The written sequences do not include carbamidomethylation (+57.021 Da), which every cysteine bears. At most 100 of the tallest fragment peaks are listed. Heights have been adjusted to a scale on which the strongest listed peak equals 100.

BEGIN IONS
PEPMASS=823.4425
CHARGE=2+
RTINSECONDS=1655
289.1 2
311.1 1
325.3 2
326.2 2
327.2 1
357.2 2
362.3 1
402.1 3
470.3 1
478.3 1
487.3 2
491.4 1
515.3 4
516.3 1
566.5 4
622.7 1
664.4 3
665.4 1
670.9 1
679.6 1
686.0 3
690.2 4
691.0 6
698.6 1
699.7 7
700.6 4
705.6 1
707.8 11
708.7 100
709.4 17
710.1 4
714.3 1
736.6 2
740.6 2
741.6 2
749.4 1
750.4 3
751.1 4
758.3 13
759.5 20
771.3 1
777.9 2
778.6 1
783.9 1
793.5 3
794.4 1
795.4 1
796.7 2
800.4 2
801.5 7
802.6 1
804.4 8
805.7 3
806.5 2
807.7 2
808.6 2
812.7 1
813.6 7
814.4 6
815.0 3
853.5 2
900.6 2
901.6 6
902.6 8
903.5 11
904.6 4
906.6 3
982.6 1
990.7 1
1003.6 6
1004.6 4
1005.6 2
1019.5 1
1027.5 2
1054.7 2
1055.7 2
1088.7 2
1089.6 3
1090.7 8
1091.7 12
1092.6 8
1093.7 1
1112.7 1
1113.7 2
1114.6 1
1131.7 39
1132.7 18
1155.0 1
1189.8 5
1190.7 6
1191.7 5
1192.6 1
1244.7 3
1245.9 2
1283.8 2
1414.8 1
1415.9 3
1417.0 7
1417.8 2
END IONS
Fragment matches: y5 = 664.4; y6 +E = 793.5; y7 +I = 906.6; y9 +PK = 1131.7; y9++ = 566.5; y10 +L = 1244.7; y12++ +CL = 759.5; b4 = 402.1; b5 +L = 515.3; a5 = 487.3; a10 = 1055.7; b5 isotope = 516.3; y5 isotope = 665.4; y6 isotope = 794.4; y9 isotope = 1132.7; y10 isotope = 1245.9
Likeliest peptide: GACLLPKIETMREK (0.99)
Modifications: only the fixed ones
Molecular formula: C70H124N20O21S2
Monoisotopic mass: 1644.8691 Da
Precursor error: +0.8 ppm
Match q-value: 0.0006
Precursor neutral mass: 1644.870 Da
Residues the ladder does not order: G1-A2, C3-L4, P6-K7, T10-K14

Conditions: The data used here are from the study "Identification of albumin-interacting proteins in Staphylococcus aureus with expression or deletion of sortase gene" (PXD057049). The sample analysed here came from Staphylococcus aureus. Cleavage enzyme: trypsin. MS instrument: LTQ Orbitrap Elite | fragmentation: CID. Low-resolution MS/MS; allow 0.5 m/z on fragment masses.